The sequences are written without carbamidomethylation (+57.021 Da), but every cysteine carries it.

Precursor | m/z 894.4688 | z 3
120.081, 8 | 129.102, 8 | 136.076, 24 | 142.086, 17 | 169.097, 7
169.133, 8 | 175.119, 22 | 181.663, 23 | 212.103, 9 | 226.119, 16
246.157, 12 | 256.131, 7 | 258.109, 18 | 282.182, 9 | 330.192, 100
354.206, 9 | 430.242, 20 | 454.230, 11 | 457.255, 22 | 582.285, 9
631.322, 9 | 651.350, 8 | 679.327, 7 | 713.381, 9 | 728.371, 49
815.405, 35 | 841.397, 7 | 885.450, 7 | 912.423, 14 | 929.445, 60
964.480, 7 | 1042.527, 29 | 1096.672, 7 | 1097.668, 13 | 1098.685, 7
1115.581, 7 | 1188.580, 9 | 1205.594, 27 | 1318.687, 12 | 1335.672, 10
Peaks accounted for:
y1 +R 175.119
y4 +PTG 430.242
y6 +SN 631.322
y7 +P 728.371
y8 +S 815.405
y9 +N 929.445
y10 +L 1042.527
y11 +Y 1205.594
y12 +L 1318.687
b3 +ADA 258.109
b7 713.381
y9-17 912.423
b5-18 454.230
b6-18 582.285
PA internal 169.097
NP internal 212.103
PQ internal 226.119
SPA internal 256.131
PAL internal 282.182
Y immonium 136.076
Call: ADALTQLGPQSPALLYLNSPSNPTGR (confidence 0.90)
Chemical formula: C117H189N33O39; Precursor mass error: +0.9 ppm; Bonds covered: 11 of 25; Order not shown by the fragments: A1-A3, L4-L7, G8-L14, S21-N22, P23-G25

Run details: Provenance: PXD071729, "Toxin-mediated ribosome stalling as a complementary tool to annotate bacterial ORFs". Species: Mycobacterium tuberculosis H37Rv. The sample was digested using trypsin. Acquisition was done on Orbitrap Eclipse.